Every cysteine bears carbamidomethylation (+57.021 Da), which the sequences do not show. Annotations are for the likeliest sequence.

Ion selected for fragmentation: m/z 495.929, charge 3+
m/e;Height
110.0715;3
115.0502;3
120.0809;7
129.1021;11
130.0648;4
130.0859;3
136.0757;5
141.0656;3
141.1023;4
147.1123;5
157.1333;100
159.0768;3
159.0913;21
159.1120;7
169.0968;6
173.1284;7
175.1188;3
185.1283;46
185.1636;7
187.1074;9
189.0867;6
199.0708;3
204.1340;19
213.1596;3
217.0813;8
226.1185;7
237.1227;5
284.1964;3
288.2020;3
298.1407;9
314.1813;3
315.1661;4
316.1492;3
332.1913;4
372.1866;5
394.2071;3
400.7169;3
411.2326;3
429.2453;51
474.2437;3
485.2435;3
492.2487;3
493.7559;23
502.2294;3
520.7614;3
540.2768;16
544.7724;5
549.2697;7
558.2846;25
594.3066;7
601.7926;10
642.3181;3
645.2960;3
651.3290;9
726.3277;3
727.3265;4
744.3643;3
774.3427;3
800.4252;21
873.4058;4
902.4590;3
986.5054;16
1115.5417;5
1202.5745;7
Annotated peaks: y1 +K (147.1123) | y2 +G (204.1340) | y3 +Q (332.1913) | y4 +P (429.2453) | y5 +E (558.2846) | y6 +K(gg) (800.4252) | y6^2 (400.7169) | y7 +W (986.5054) | y7^2 (493.7559) | y8 +E (1115.5417) | y9 +S (1202.5745) | y9^2 (601.7926) | y10^2 +V (651.3290) | b2 +AL (185.1283) | b3 +V (284.1964) | y1-H2O (129.1021) | y1-NH3 (130.0859) | y2-NH3 (187.1074) | y3-H2O (314.1813) | y3-NH3 (315.1661) | y4-H2O (411.2326) | y5-H2O (540.2768) | y7-NH3^2 (485.2435) | y8-H2O^2 (549.2697) | y10-H2O^2 (642.3181) | a2 (157.1333) | internal LV-CO (185.1636) | internal SE-CO (189.0867) | internal SE-H2O (199.0708) | internal LV (213.1596) | internal SE (217.0813) | internal PQ (226.1185) | internal VSE-H2O (298.1407) | internal VSE (316.1492) | internal K(gg)E (372.1866) | internal VSEW (502.2294) | internal SEWK(gg) (645.2960) | immonium W (159.0913)
Rank 1: ALVSEWK(gg)EPQGK 99%
Mods: a diglycine remnant of ubiquitin on K7 | Backbone bonds with an ion: 10 of 11 | From protein: DNA damage-binding protein 1 (Ddb1, Q3U1J4) | Position in protein: 485-496 | Residues the ladder does not order: A1-L2

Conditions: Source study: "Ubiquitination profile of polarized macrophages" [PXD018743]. Organism of origin: Mus musculus. Recorded for this sample: material: macrophages; treatment: lipopolysaccharide; extract: K-ε-GG ubiquitin remnant peptide enrichment. For digestion, trypsin was used. Instrument: Q Exactive, HCD.